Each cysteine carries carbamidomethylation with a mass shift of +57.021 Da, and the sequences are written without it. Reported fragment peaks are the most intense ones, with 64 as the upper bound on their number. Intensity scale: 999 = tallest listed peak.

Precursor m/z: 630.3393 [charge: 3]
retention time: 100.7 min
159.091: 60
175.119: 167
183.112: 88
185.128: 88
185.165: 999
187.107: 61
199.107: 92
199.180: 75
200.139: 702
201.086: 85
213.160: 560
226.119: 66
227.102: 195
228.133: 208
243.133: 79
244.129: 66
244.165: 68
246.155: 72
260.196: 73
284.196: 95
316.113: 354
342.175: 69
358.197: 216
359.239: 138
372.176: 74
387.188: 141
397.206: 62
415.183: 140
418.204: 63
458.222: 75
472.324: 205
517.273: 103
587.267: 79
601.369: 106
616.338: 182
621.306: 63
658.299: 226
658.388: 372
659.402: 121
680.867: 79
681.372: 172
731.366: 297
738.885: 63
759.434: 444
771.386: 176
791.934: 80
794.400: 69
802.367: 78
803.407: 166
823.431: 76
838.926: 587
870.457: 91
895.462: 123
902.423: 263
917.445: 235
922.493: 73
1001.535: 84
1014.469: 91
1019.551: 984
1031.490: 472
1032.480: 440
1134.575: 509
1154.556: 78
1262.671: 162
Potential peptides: {"VLAEDVKDPYTGEIIAR": "very strong"}
Modifications: none
Elemental formula: C84H137N21O28
Monoisotopic mass: 1887.9942 Da
Share of listed intensity explained: 57%
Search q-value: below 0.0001
Precursor neutral mass: 1887.996 Da
Order taken from the database: none
Assignments: 175.119 (y1) | 246.155 (y2) | 359.239 (y3) | 472.324 (y4) | 601.369 (y5) | 658.388 (y6) | 759.434 (y7) | 922.493 (y8) | 1019.551 (y9) | 1134.575 (y10) | 1262.671 (y11) | 681.372 (y12^2) | 738.885 (y13^2) | 803.407 (y14^2) | 838.926 (y15^2) | 895.462 (y16^2) | 213.160 (b2) | 284.196 (b3) | 870.457 (b8) | 1001.535 (y9-18) | 794.400 (y14-18^2) | 185.165 (a2) | 185.128 (int LA) | 201.086 (int AE) | 243.133 (int EI) | 244.129 (int KD) | 316.113 (int AED) | 415.183 (int AEDV) | 458.222 (int DVKD)

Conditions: The sample was obtained from Aquifex aeolicus. Experimental condition: strain: VF5; material: cells; medium: SME mineral medium with thiosulfate under H2/CO2; time: late exponential phase; extract: total protein extract (5% SDS), S-Trap digestion. Proteolysis was carried out with trypsin. Run on Q Exactive, fragmented with HCD.